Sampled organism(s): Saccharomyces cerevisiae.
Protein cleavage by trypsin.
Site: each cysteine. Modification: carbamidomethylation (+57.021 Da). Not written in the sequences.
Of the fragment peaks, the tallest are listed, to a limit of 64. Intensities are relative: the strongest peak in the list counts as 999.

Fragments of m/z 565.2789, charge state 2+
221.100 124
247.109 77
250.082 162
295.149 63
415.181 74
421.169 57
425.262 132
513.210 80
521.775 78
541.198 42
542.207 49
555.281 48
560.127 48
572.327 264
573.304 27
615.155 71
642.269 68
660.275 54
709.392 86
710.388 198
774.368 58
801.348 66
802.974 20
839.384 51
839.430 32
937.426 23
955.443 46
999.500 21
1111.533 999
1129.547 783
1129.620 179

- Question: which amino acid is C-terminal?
  R, arginine.

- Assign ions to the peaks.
  * 295.149 = y2-NH3
* 421.169 = b3
* 425.262 = y3
* 541.198 = b4-NH3
* 572.327 = y4
* 709.392 = y5
* 801.348 = b6-NH3
* 937.426 = b7-H2O
* 955.443 = b7
* 1129.547 = parent

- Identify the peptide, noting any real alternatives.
  QYEHFIHR
How sure: confident

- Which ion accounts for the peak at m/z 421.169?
  The ion b3 gives the peak at m/z 421.169; it corresponds to the first 3 residues (QYE), charge 1+.

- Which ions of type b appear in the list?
  b3 and b7.

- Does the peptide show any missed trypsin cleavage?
  Zero.

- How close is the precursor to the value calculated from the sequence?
  Calculated m/z 565.2805 implies an error of -2.9 ppm.